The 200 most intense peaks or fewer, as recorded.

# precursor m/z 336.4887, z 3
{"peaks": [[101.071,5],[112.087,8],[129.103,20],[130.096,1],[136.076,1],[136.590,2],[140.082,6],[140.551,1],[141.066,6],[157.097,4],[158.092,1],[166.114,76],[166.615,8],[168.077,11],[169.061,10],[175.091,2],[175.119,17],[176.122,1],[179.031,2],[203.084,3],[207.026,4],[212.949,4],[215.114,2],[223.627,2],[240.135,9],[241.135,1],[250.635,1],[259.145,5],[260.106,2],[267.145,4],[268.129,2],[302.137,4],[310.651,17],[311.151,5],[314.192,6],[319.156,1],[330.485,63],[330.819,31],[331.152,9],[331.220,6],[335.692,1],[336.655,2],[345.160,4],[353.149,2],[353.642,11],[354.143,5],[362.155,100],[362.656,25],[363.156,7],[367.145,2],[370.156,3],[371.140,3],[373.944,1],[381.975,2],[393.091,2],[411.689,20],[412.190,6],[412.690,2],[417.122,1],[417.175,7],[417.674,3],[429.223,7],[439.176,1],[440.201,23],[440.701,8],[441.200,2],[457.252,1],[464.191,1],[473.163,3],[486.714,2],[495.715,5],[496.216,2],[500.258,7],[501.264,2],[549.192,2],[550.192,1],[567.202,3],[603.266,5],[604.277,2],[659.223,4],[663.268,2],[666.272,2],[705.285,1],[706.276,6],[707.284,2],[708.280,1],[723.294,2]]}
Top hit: QGVCCADRR (prob. 0.99)
Formula: C37H66N16O13S2
Calculated monoisotopic mass: 1006.4437 Da
Error: +0.6 ppm
Share of listed intensity explained: 89%
Protein match: Progranulin (GRN, P28799)
Precursor neutral mass: 1006.444 Da
Residues whose order the peaks leave open: none
Interpreted peaks: a1 101.071 | imm R-NH3 112.087 | int(GV-CO) 129.103 | int(GV) 157.097 | a2 158.092 | y2++ 166.114 | y2++ isotope 166.615 | b2-H2O 168.077 | b2-NH3 169.061 | int(VC-CO) 175.091 | y1 175.119 | y1 isotope 176.122 | int(CC-CO) 179.031 | int(VC) 203.084 | int(CC) 207.026 | y3-NH3++ 215.114 | y3++ 223.627 | y4-NH3++ 250.635 | y4++ 259.145 | int(GVC) 260.106 | b3-H2O 267.145 | b3-NH3 268.129 | y5-NH3++ 302.137 | y5++ 310.651 | y5++ isotope 311.151 | y2-NH3 314.192 | p-H2O+++ 330.485 | p-H2O+++ isotope 330.819 | p-H2O+++ 2nd isotope 331.152 | y2 331.220 | y6-H2O++ 353.149 | y6-NH3++ 353.642 | y6-NH3++ isotope 354.143 | y6++ 362.155 | y6++ isotope 362.656 | y6++ 2nd isotope 363.156 | b4-H2O 370.156 | b4-NH3 371.140 | int(CCAD) 393.091 | y7++ 411.689 | y7++ isotope 412.190 | y7++ 2nd isotope 412.690 | b8++ 417.175 | b8++ isotope 417.674 | y3-NH3 429.223 | y8++ 440.201 | y8++ isotope 440.701 | y8++ 2nd isotope 441.200 | b5-H2O 473.163 | y4-NH3 500.258 | y4-NH3 isotope 501.264 | y5-NH3 603.266 | b7-H2O 659.223 | y6-NH3 706.276 | y6-NH3 isotope 707.284

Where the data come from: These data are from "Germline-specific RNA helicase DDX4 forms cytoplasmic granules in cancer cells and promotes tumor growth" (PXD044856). Organism(s): Homo sapiens. Recorded for this sample: treatment: anti-DDX4 immunoprecipitation; extract: immunoprecipitate. The digest was prepared with trypsin. The mass spectrometer used was LTQ Orbitrap Elite, with HCD as the fragmentation method.